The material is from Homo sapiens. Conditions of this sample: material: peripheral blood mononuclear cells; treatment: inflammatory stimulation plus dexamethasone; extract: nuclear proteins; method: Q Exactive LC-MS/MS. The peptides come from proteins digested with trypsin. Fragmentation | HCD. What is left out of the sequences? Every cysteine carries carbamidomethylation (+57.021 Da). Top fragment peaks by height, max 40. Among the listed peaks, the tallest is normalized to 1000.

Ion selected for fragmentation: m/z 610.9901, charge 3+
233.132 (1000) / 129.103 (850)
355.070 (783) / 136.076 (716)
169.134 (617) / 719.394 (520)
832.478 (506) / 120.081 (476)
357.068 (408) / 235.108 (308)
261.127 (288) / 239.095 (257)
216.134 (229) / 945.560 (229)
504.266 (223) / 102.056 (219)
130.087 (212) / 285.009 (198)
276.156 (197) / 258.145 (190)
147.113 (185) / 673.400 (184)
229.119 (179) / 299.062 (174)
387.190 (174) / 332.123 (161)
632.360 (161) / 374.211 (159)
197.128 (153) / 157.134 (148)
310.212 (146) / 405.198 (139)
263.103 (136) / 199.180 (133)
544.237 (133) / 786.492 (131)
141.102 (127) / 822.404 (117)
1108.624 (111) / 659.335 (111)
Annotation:
102.056: imm(E)
120.081: imm(F)
129.103: y1-H2O+
130.087: y1-NH3+
136.076: imm(Y)
147.113: y1+
197.128: b2-CH4SO+
216.134: SK internal
229.119: ID internal
233.132: a2+
235.108: FS internal
258.145: y2-H2O+
261.127: b2+
263.103: DF internal
276.156: y2+
310.212: b3-CH4SO+
374.211: b3+
387.190: y3-H2O+
405.198: y3+
504.266: y4+
632.360: y5+
719.394: y6+
822.404: b7-CH4SO+
832.478: y7+
945.560: y8+
1108.624: y9+
Top hit: M[Oxidation]LIDFSYLLSKVEEK
How sure: 99%
Could also be: none close
Mods: oxidation on M1
Chemical formula: C84H135N17O26S
Share of listed intensity explained: 69%
Backbone bonds with an ion: 11 of 14
Organism: Homo sapiens
Order not fixed by the main ion series: M1-L2, D4-S6